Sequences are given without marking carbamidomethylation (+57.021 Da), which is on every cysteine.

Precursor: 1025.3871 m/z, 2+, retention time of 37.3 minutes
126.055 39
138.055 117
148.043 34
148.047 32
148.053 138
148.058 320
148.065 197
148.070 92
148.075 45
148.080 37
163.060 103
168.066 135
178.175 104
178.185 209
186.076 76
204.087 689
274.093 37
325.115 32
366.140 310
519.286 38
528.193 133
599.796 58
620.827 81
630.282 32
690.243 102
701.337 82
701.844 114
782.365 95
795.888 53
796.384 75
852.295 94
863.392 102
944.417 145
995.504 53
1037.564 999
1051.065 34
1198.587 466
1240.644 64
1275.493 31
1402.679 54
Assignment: EEEEEEEEEEEDGGPRE (60%); alternatively another sequence or form (40%)
Measured neutral mass: 2048.760 Da
Fragment annotation:
| m/z | ion |
|---|---|
| 148.058 | y(1) |
| 630.282 | y(6) |
| 1275.493 | y(11) |

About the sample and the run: Conditions of this sample: organism: Mus musculus; material: brain; treatment: fucosidase. The proteins underwent trypsin digestion. Fragment spectra were generated by HCD and measured on Orbitrap Fusion Lumos.